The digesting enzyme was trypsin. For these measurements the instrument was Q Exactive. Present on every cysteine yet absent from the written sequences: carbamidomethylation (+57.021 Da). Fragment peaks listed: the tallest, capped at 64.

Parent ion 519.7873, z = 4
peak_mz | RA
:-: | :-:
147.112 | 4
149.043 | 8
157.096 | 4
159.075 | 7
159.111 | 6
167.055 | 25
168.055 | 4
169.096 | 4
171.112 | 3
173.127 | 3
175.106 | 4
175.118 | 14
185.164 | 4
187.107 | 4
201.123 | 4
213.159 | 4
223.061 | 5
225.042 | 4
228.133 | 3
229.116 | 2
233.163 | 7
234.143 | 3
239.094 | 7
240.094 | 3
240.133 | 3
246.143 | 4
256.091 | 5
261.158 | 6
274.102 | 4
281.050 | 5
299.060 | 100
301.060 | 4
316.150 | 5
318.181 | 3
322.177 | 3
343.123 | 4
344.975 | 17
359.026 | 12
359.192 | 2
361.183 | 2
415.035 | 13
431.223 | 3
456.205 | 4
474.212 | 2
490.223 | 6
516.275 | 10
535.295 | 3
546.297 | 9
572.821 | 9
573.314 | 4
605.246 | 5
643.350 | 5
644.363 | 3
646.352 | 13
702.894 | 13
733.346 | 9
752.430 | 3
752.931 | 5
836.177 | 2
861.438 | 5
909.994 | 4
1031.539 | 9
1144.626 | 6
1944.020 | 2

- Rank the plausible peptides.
  VSASDLVLFLGLKKDEADR - 0.99

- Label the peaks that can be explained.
  175.12 y1
361.18 y3
490.22 y4
605.25 y5
733.35 y6
861.44 y7
431.22 y7++
1031.54 y9
516.28 y9++
1144.63 y10
572.82 y10++
646.35 y11++
702.89 y12++
752.43 y13++
909.99 y16++
187.11 b2
169.10 b2-H2O
240.13 b3-H2O
159.11 a2
256.09 internal ASD-H2O
274.10 internal ASD
316.15 internal SDL
318.18 internal FLG
752.93 y13++ M+1

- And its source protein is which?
  Uncharacterized protein (NITMOv2_0954, A0A0K2G8V4), residues 176 to 194.

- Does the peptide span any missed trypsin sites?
  2, located after K13 and K14.

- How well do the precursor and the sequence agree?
  m/z calculated: 519.7888. Resulting error: -3.0 ppm.

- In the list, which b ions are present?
  b2.